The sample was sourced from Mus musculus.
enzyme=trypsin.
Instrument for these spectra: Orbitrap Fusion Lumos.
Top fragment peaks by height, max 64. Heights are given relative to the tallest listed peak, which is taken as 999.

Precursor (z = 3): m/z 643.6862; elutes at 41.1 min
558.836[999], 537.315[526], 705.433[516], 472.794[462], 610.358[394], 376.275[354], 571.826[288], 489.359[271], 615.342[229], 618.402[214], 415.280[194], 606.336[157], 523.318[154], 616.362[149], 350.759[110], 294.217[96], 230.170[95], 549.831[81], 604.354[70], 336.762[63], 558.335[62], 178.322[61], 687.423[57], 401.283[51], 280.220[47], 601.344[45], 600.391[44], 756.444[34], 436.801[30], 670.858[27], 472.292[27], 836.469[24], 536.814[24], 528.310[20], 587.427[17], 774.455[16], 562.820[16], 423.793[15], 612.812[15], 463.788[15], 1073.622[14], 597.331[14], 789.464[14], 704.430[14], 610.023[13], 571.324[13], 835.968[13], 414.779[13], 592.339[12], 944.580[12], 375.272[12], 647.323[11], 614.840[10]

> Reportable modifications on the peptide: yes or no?
Yes, specifically a TMT 6/10/11-plex tag on the N-terminus, a TMT 6/10/11-plex tag on K1, trioxidation on C6 and a TMT 6/10/11-plex tag on K10.

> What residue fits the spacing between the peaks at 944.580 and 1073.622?
Taking the difference yields 129.042, in agreement with glutamate (E), residue mass 129.043.

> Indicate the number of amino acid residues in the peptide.
Peptide length = 10 residues.

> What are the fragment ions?
376.275 y1 +K[+229.1629], 489.359 y2 +L, 618.402 y3 +E, 705.433 y4 +S, 587.427 b1 +[+229.1629]-K[+229.1629], 294.217 b1++, 350.759 b2++ +L, 415.280 b3++ +E, 944.580 b4 +D, 472.794 b4++, 1073.622 b5 +E, 537.315 b5++, 612.812 b6++ +C[+47.9847], 600.391 y3-H2O, 687.423 y4-H2O, 463.788 b4-H2O++, 528.310 b5-H2O++, 647.323 b7-H2O++, 230.170 intact tag

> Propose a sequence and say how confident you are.
[+229.1629]-K[+229.1629]LEDEC[+47.9847]SELK[+229.1629]
ID confidence: 0.90
Close rivals: none

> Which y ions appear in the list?
y1, y2, y3 and y4.

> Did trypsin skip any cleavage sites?
1, C-terminal to K1.

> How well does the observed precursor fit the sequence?
Expected m/z 643.6866; deviation -0.7 ppm.

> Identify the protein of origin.
Myosin-2 (Myh2, G3UW82), residues 949 to 958; number of other genes with the same peptide: 7.